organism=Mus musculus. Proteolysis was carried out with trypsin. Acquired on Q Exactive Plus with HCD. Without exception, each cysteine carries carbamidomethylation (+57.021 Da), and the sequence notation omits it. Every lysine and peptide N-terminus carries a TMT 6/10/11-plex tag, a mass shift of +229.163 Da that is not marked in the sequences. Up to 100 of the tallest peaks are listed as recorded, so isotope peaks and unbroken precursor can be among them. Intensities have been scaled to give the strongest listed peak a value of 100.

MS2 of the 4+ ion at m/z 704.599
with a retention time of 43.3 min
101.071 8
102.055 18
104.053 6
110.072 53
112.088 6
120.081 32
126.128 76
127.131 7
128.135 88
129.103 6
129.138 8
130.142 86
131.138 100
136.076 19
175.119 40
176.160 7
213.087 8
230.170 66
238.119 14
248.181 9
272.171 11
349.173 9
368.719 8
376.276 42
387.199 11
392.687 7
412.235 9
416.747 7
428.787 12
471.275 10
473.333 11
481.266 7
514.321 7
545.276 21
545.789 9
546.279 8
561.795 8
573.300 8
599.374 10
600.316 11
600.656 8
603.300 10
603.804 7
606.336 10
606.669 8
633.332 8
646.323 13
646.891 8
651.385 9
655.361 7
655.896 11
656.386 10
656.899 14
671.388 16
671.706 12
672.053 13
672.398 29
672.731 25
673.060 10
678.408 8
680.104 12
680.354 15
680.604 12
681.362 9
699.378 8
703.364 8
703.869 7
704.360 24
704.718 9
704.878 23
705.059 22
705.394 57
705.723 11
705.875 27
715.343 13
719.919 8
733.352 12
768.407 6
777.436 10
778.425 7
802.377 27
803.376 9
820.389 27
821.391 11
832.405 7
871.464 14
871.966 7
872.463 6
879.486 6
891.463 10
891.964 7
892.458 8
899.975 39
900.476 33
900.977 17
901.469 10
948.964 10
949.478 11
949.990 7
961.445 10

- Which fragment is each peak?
  102.055: immonium E, 104.053: immonium M, 112.088: immonium R-NH3, 126.128: reporter, 127.131: reporter, 128.135: reporter, 129.138: reporter, 130.142: reporter, 131.138: reporter, 175.119: y1, 230.170: cleaved tag, 387.199: y3, 412.235: b2-H2O, 545.276: b3, 546.279: b3 M+1, 646.323: b4, 680.104: prec-H3PO4 4+, 680.354: prec-H3PO4 4+ M+1, 680.604: prec-H3PO4 4+ M+2, 681.362: int RKS(ph), 715.343: b5-H2O, 719.919: y10-H3PO4 2+, 733.352: b5, 777.436: y11-H3PO4 2+, 802.377: b6-H2O, 803.376: b6-H2O M+1, 820.389: b6, 821.391: b6 M+1, 871.464: y13-H3PO4 2+, 871.966: y13-H3PO4 2+ M+1, 872.463: y13-H3PO4 2+ M+2, 899.975: y14-H3PO4 2+, 900.476: y14-H3PO4 2+ M+1, 900.977: y14-H3PO4 2+ M+2, 948.964: y14 2+

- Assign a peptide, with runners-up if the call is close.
  EADTSSVGGMDIELNRKS(ph)PDR, high